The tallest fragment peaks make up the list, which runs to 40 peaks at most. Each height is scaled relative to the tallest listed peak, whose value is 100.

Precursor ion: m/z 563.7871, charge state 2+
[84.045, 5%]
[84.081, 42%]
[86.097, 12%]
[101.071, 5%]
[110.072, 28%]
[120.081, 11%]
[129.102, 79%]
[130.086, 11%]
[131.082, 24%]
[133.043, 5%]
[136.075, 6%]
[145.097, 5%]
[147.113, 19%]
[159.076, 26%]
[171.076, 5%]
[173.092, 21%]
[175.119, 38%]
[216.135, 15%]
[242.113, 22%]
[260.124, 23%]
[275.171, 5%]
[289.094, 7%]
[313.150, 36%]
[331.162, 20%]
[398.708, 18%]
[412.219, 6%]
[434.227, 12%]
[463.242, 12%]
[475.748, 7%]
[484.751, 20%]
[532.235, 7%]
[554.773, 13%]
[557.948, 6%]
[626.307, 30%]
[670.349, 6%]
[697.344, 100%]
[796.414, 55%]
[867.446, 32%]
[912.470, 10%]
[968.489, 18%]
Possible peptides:
* SATAVAYC[Carbamidomethyl]KR, very high, 99%
Modified residues: carbamidomethylation on C8
Elemental formula: C47H79N15O15S
Bond coverage: 7 of 9
Order not shown by the fragments: S1-A2, C8-K9
Labelled peaks:
[84.045, 5%] = ?
[84.081, 42%] = K-17 immonium
[86.097, 12%] = ?
[101.071, 5%] = ?
[110.072, 28%] = ?
[120.081, 11%] = ?
[129.102, 79%] = ?
[130.086, 11%] = ?
[131.082, 24%] = a2
[133.043, 5%] = C(cam) immonium
[136.075, 6%] = Y immonium
[145.097, 5%] = int AT-28
[147.113, 19%] = ?
[159.076, 26%] = b2
[171.076, 5%] = ?
[173.092, 21%] = int AT
[175.119, 38%] = y1
[216.135, 15%] = ?
[242.113, 22%] = b3-18
[260.124, 23%] = b3
[275.171, 5%] = ?
[289.094, 7%] = ?
[313.150, 36%] = b4-18
[331.162, 20%] = b4
[398.708, 18%] = y6(2+)
[412.219, 6%] = b5-18
[434.227, 12%] = y7(2+)
[463.242, 12%] = y3
[475.748, 7%] = y8-18(2+)
[484.751, 20%] = y8(2+)
[532.235, 7%] = ?
[554.773, 13%] = precursor-18(2+)
[557.948, 6%] = ?
[626.307, 30%] = y4
[670.349, 6%] = ?
[697.344, 100%] = y5
[796.414, 55%] = y6
[867.446, 32%] = y7
[912.470, 10%] = ?
[968.489, 18%] = y8

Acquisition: Sample source (organism): Nasonia vitripennis. Protease used: trypsin. MS instrument: Q Exactive HF.